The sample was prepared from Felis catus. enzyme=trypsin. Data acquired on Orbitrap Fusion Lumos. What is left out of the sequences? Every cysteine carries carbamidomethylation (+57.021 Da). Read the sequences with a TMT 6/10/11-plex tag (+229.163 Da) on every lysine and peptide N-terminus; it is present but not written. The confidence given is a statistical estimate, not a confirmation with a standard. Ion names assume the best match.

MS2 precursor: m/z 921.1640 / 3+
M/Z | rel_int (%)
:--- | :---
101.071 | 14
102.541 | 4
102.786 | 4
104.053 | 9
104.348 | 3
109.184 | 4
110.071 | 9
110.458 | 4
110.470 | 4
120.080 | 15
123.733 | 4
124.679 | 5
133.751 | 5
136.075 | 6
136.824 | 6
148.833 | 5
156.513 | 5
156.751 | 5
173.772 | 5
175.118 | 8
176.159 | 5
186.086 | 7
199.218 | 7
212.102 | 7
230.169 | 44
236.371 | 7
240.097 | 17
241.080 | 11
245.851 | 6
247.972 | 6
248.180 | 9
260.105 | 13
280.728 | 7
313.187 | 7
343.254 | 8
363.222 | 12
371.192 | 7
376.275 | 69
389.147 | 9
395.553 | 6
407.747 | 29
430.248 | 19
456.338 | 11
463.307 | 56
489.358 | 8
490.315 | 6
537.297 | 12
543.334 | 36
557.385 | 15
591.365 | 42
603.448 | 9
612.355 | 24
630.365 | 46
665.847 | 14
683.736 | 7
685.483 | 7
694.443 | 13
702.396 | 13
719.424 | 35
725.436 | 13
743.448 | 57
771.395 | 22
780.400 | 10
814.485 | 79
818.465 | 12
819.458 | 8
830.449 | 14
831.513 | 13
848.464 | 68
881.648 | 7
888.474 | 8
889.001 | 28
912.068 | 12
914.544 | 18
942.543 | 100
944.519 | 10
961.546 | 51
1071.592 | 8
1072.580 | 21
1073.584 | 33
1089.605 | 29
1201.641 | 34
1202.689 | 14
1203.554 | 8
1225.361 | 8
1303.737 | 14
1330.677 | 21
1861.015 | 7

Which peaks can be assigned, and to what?
* 376.275 = y1
* 463.307 = y2
* 591.365 = y3
* 719.424 = y4
* 848.464 = y5
* 961.546 = y6
* 1089.605 = y7
* 1202.689 = y8
* 1303.737 = y9
* 430.248 = b2
* 543.334 = b3
* 630.365 = b4
* 743.448 = b5
* 814.485 = b6
* 942.543 = b7
* 1073.584 = b8
* 1201.641 = b9
* 1330.677 = b10
* 702.396 = y4-NH3
* 830.449 = y5-H2O
* 944.519 = y6-NH3
* 1071.592 = y7-H2O
* 1072.580 = y7-NH3
* 612.355 = b4-H2O
* 725.436 = b5-H2O
* 914.544 = a7
* 260.105 = int. QM
* 313.187 = int. LAQ
* 371.192 = int. QLE
* 389.147 = int. MQE
* 101.071 = immonium Q
* 104.053 = immonium M
* 230.169 = cleaved tag

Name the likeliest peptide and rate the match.
EALSLAQMQEQTLQLEQQSK (99%)

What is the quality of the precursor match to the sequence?
Using the theoretical m/z of 921.1651, one obtains an error of -1.1 ppm.